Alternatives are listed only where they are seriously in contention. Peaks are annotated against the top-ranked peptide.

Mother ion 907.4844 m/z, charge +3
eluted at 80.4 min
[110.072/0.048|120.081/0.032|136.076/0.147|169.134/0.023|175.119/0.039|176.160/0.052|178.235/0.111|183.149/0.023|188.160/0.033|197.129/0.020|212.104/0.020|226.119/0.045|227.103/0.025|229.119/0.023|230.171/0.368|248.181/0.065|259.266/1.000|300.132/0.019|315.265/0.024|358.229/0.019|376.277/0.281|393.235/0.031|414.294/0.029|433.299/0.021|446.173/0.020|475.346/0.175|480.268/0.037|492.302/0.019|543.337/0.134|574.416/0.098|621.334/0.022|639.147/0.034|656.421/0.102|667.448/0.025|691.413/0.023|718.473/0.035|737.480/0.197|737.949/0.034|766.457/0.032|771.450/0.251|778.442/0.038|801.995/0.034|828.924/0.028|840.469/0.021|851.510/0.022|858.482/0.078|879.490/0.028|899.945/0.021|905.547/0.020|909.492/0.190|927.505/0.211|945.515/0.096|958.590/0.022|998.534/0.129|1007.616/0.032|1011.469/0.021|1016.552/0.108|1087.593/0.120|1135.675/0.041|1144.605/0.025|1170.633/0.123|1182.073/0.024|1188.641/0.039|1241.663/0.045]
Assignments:
y(1) +K[TMT6plex]	376.277
y(2) +V	475.346
y(3) +V	574.416
y(4) +Y	737.480
y(7) +GNV	1007.616
y(9) +GA	1135.675
b(2) +[TMT6plex]-AL	414.294
b(3) +E	543.337
b(4) +L	656.421
b(5) +D	771.450
b(6) +S	858.482
b(7) +S	945.515
b(8) +A	1016.552
b(9) +A	1087.593
b(10) +T	1188.641
b(6)-H2O	840.469
b(7)-H2O	927.505
b(8)-H2O	998.534
b(10)-H2O	1170.633
b(11)-H2O	1241.663
int(LD)	229.119
int(GAGN)	300.132
imm. Y	136.076
cleaved tag	230.171
Plausible peptides:
* [TMT6plex]-ALELDSSAATAYYGAGNVYVVK[TMT6plex] - good, 90%
Modifications: a TMT 6/10/11-plex tag on the N-terminus and a TMT 6/10/11-plex tag on K22
Theoretical neutral mass: 2719.4474 Da
Error: -5.9 ppm
Backbone bonds with an ion: 15 of 21
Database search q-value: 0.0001
Neutral mass: 2719.431 Da
Order taken from the database: A1-L2, A11-Y13, G14-A15, G16-V18

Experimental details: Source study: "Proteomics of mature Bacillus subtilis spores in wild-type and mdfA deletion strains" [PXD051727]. Derived from Bacillus subtilis PY79. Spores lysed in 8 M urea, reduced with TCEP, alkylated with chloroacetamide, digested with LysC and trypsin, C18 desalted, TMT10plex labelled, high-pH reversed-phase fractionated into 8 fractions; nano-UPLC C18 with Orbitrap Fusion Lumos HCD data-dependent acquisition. The sample: strain: PY79; material: mature spores; extract: high pH reversed-phase peptide fraction; fraction: 4. Cleavage enzyme: trypsin.